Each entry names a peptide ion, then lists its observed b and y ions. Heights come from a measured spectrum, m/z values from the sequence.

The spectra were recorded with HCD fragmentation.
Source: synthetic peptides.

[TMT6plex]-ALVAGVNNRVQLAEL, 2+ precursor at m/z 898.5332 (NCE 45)
132.102, 0.030 <y1+>;
301.207, 1.000 <b1+>;
414.291, 0.630 <b2+>;
513.360, 0.320 <b3+>;
562.841, 0.030 <b9++>;
584.397, 0.170 <b4+>;
641.418, 0.300 <b5+>;
740.487, 0.100 <b6+>;
828.494, 0.010 <y7+>;
854.530, 0.040 <b7+>;
942.537, 0.010 <y8+>;
968.573, 0.030 <b8+>;
1212.670, 0.020 <y11+>;
1283.707, 0.020 <y12+>;
1382.775, 0.020 <y13+>

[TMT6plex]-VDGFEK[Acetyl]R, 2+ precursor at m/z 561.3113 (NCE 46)
175.119, 0.970 <y1+>;
311.171, 0.070 <y4++>;
329.239, 0.230 <b1+>;
345.224, 0.500 <y2+>;
444.266, 0.610 <b2+>;
474.267, 0.070 <y3+>;
501.287, 0.500 <b3+>;
648.355, 0.340 <b4+>;
678.357, 1.000 <y5+>;
777.398, 0.210 <b5+>;
793.384, 0.160 <y6+>

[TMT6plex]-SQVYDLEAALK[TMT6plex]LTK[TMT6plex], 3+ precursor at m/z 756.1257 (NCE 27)
317.202, 0.080 <b1+>;
376.276, 0.250 <y1+>;
445.261, 0.060 <b2+>;
474.336, 0.140 <y4++>;
477.323, 0.200 <y2+>;
530.878, 0.180 <y5++>;
544.329, 0.070 <b3+>;
566.397, 0.170 <y6++>;
590.407, 0.200 <y3+>;
601.915, 0.490 <y7++>;
666.437, 0.120 <y8++>;
722.979, 1.000 <y9++>;
822.419, 0.480 <b5+>;
838.985, 0.360 <b11++>;
862.024, 0.270 <y11++>;
911.558, 0.110 <y12++>;
946.051, 0.160 <b13++>;
947.665, 0.080 <y4+>

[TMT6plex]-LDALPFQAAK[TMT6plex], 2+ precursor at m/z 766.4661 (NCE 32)
343.254, 0.140 <b1+>;
376.276, 0.200 <y1+>;
445.768, 0.020 <y6++>;
447.313, 0.160 <y2+>;
458.281, 0.470 <b2+>;
518.350, 0.170 <y3+>;
529.318, 0.470 <b3+>;
642.402, 0.820 <b4+>;
646.409, 0.090 <y4+>;
739.455, 0.030 <b5+>;
793.477, 0.050 <y5+>;
886.524, 0.050 <b6+>;
890.530, 1.000 <y6+>;
1003.614, 0.110 <y7+>;
1014.582, 0.070 <b7+>;
1074.651, 0.200 <y8+>;
1085.619, 0.070 <b8+>;
1156.656, 0.070 <b9+>;
1189.678, 0.130 <y9+>

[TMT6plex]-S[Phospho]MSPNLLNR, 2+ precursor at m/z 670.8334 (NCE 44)
175.119, 1.000 <y1+>;
289.162, 0.170 <y2+>;
397.169, 0.110 <b1+>;
402.246, 0.170 <y3+>;
515.330, 0.140 <y4+>;
615.241, 0.030 <b3+>;
629.373, 0.070 <y5+>;
726.426, 0.250 <y6+>;
813.458, 0.190 <y7+>;
826.337, 0.110 <b5+>

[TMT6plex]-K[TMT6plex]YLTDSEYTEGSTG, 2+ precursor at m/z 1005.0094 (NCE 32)
177.087, 0.110 <y2+>;
264.119, 0.030 <y3+>;
450.183, 0.040 <y5+>;
551.231, 0.050 <y6+>;
587.428, 0.190 <b1+>;
648.366, 1.000 <b7++>;
714.294, 0.020 <y7+>;
729.898, 0.720 <b8++>;
750.491, 0.090 <b2+>;
780.422, 0.550 <b9++>;
844.943, 0.510 <b10++>;
863.576, 0.120 <b3+>;
873.454, 0.580 <b11++>;
916.970, 0.240 <b12++>;
964.623, 0.040 <b4+>;
967.493, 0.060 <b13++>;
1079.650, 0.240 <b5+>;
1166.682, 0.070 <b6+>;
1295.725, 0.240 <b7+>;
1458.788, 0.110 <b8+>;
1559.836, 0.040 <b9+>;
1688.878, 0.020 <b10+>

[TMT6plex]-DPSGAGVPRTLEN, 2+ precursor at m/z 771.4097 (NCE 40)
262.103, 0.010 <y2+>;
345.197, 1.000 <b1+>;
442.250, 0.040 <b2+>;
529.282, 0.030 <b3+>;
533.796, 0.030 <b9++>;
584.320, 0.020 <b10++>;
586.303, 0.050 <b4+>;
599.315, 0.010 <y12++>;
640.862, 0.010 <b11++>;
657.341, 0.060 <b5+>;
705.383, 0.050 <b12++>;
714.362, 0.320 <b6+>;
729.389, 0.060 <y6+>;
813.430, 0.190 <b7+>;
885.479, 0.020 <y8+>;
956.516, 0.020 <y9+>;
1013.537, 0.020 <y10+>;
1066.584, 0.040 <b9+>;
1100.569, 0.020 <y11+>;
1197.622, 0.260 <y12+>

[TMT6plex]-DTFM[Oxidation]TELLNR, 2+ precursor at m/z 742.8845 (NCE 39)
175.119, 1.000 <y1+>;
289.162, 0.160 <y2+>;
345.197, 0.970 <b1+>;
402.246, 0.120 <y3+>;
446.245, 0.530 <b2+>;
515.330, 0.600 <y4+>;
593.313, 0.450 <b3+>;
644.373, 0.530 <y5+>;
740.349, 0.100 <b4+>;
745.420, 0.190 <y6+>;
841.396, 0.050 <b5+>;
970.439, 0.130 <b6+>;
1083.523, 0.050 <b7+>;
1140.572, 0.030 <y9+>

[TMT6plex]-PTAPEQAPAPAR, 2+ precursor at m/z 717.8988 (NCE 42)
175.119, 0.817 <y1+>;
246.156, 0.042 <y2+>;
327.223, 0.042 <b1+>;
343.209, 0.380 <y3+>;
414.246, 0.056 <y4+>;
428.271, 0.873 <b2+>;
499.308, 1.000 <b3+>;
511.299, 0.451 <y5+>;
582.336, 0.183 <y6+>;
596.361, 0.014 <b4+>;
710.394, 0.296 <y7+>;
725.403, 0.282 <b5+>;
839.437, 0.042 <y8+>;
853.462, 0.253 <b6+>;
924.499, 0.225 <b7+>;
936.490, 0.437 <y9+>;
1007.527, 0.155 <y10+>;
1021.552, 0.028 <b8+>;
1092.589, 0.070 <b9+>;
1108.575, 0.099 <y11+>;
1189.641, 0.014 <b10+>

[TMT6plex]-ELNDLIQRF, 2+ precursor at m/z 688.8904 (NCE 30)
359.213, 0.200 <b1+>;
606.351, 0.400 <b8++>;
676.414, 1.000 <y5+>;
701.367, 1.000 <b4+>;
814.451, 0.200 <b5+>;
927.535, 0.200 <b6+>